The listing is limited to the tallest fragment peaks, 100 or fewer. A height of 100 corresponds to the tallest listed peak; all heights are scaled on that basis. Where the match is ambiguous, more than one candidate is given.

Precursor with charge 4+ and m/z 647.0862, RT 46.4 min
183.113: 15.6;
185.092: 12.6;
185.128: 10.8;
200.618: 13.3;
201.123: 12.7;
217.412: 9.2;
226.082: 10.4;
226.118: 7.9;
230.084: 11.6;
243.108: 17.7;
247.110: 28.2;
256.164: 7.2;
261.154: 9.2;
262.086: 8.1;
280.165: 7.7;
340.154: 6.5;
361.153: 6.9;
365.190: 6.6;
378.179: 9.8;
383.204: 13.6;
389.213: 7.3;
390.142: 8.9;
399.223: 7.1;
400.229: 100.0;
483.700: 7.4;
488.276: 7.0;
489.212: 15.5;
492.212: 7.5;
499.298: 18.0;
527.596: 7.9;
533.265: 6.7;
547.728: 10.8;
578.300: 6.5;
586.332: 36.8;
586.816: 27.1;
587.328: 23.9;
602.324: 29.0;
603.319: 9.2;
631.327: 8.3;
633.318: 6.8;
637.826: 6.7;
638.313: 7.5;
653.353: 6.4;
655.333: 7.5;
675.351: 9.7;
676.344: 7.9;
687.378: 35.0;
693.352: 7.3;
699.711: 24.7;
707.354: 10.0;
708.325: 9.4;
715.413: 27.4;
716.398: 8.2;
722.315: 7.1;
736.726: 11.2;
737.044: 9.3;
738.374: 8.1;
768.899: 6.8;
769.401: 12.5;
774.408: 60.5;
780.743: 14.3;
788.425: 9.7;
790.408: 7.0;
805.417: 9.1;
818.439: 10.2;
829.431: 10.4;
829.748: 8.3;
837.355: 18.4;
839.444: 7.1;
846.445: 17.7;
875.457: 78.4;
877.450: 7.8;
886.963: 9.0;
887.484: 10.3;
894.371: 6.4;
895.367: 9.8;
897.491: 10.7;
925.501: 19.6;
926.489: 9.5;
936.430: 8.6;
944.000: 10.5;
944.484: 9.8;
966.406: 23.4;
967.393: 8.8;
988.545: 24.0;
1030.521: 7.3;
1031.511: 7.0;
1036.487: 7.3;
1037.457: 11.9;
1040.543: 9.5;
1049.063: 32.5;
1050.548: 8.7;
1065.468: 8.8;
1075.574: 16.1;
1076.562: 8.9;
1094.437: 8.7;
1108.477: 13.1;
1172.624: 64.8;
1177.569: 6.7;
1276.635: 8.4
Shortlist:
* VM[+15.9949]NQPLNHVNLHPSITSTSVPQR (prob. 0.99)
Monoisotopic mass: 2584.3180 Da | Precursor error: -0.9 ppm | Matched intensity: 54% | Taxon: Mus musculus | Precursor neutral mass: 2584.316 Da
Peak labels:
b2-64 183.113
int PS 185.092
y3^2 200.618
int SI 201.123
int QP 226.118
int NQ 243.108
b2 247.110
int M[+15.9949]N 262.086
b3 361.153
int LNH 365.190
y3-17 383.204
int M[+15.9949]NQ 390.142
int PSIT 399.223
y3 400.229
b4 489.212
y4 499.298
b14^3 533.265
y11-17^2 578.300
y5 586.332
y11^2 586.816
y6 687.378
y19^3 699.711
b12^2 707.354
y7 774.408
y15^2 818.439
y8 875.457
y16^2 886.963
y17^2 944.000
y9 988.545
b9-18 1031.511
y19-17^2 1040.543
y19^2 1049.063
y10 1075.574
y11 1172.624
b11 1276.635
Further peaks fit a co-eluting peptide: M[+15.9949]SMKEVDEQMLNVQNK [z=3] - y2 261.154, y3 389.213, y5 602.324, y6 715.413, b6 722.315, y7 846.445

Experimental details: Sampled organism(s): Mus musculus. The proteins underwent trypsin digestion. Measured on Q Exactive HF-X (HCD).